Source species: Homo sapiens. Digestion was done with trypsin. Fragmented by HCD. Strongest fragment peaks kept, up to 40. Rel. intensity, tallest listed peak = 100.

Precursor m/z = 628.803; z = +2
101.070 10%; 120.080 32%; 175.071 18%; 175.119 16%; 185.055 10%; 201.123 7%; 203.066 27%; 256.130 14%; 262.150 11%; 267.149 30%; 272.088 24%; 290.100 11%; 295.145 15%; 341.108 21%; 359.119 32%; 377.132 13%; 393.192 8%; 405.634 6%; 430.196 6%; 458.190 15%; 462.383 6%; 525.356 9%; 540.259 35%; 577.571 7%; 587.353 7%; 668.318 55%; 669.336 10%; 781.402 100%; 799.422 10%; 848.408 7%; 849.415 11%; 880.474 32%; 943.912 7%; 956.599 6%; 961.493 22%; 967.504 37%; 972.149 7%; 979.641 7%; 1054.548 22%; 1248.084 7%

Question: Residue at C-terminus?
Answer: R, arginine.

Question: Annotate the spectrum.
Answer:
175.119	y1
262.150	y2
393.192	y3
540.259	y4
668.318	y5
781.402	y6
880.474	y7
967.504	y8
1054.548	y9
203.066	b2
290.100	b3
377.132	b4
185.055	b2-H2O
272.088	b3-H2O
359.119	b4-H2O
458.190	b5-H2O
175.071	a2
101.070	imm Q
120.080	imm F

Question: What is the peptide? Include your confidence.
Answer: DSSSVIQFMSR, very strong, 99%

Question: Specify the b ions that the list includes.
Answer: b2, b3 and b4.

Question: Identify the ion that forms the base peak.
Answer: The signal at m/z 781.402 is annotated y6: the last 6 residues (IQFMSR), charge 1+.